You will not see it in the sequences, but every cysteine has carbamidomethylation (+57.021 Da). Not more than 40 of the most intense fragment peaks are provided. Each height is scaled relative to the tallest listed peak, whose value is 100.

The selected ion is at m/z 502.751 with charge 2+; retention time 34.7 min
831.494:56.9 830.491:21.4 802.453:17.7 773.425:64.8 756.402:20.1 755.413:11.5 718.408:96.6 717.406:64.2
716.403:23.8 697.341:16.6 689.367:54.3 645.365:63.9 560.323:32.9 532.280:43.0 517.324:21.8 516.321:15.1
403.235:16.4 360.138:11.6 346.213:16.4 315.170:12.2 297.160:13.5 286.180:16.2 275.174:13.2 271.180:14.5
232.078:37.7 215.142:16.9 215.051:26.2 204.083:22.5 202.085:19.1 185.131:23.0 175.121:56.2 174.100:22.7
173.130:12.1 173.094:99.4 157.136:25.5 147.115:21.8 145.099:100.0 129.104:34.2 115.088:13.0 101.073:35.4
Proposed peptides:
- ACQIELDR: 0.99
Modifications: only the fixed ones
Molecular formula: C40H69N13O15S
Monoisotopic mass: 1003.4757 Da
Bonds covered: 5 of 7
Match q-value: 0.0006
Neutral mass: 1003.487 Da
Stretches of unproven order: A1-C2, L6-D7
Assigned peaks: 101.07 [imm Q]; 175.12 [y1]; 204.08 [a2]; 232.08 [b2]; 360.14 [b3]; 403.24 [y3]; 532.28 [y4]; 645.37 [y5]; 697.34 [b6-H2O]; 755.41 [y6-H2O]; 756.40 [y6-NH3]; 773.43 [y6]

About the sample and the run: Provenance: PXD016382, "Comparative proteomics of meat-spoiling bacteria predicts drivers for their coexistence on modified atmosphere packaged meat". Proteins were digested with trypsin. Instrument used: Q Exactive HF-X. Fragmentation used: HCD.